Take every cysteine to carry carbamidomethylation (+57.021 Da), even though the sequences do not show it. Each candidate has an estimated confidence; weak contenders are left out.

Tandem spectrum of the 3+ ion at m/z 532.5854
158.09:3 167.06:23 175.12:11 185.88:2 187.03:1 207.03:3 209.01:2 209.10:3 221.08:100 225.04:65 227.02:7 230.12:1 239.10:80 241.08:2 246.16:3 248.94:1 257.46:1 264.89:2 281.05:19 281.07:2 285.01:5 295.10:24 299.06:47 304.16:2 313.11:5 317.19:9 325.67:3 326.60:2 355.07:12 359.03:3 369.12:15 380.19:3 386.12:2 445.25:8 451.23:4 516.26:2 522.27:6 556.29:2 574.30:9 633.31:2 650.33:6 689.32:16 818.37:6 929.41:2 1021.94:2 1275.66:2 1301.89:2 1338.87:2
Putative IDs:
1. LEHAAQQEDEQAAR - very strong, 99%
Modifications: none
Elemental formula: C64H102N22O26
Monoisotopic mass: 1594.7336 Da
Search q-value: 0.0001
Source protein: Uncharacterized protein (CHLRE_09g394350v5, A0A2K3DDA3)
Protein positions: 967-980
Measured neutral mass: 1594.734 Da
Peak annotations: y1-17 at 158.09; y1 at 175.12; y2 at 246.16; y3 at 317.19; b6^2 at 325.67; b3 at 380.19; y4 at 445.25; b4 at 451.23; b5 at 522.27; y5-18 at 556.29; y5 at 574.30; b6-17 at 633.31; b6 at 650.33; y6 at 689.32; y7 at 818.37

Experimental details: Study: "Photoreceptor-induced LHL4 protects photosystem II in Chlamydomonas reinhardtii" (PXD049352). The sample was sourced from Chlamydomonas reinhardtii. Mildly lysed cells crosslinked with DMTMM, thylakoids purified and separated by BN-PAGE; LHL4 bands excised, re-crosslinked, in-gel digested; 180 min LC gradient, Orbitrap Exploris 480, stepped HCD, charge 3-8. The enzyme used for digestion was trypsin. The peptides were measured on Orbitrap Exploris 480.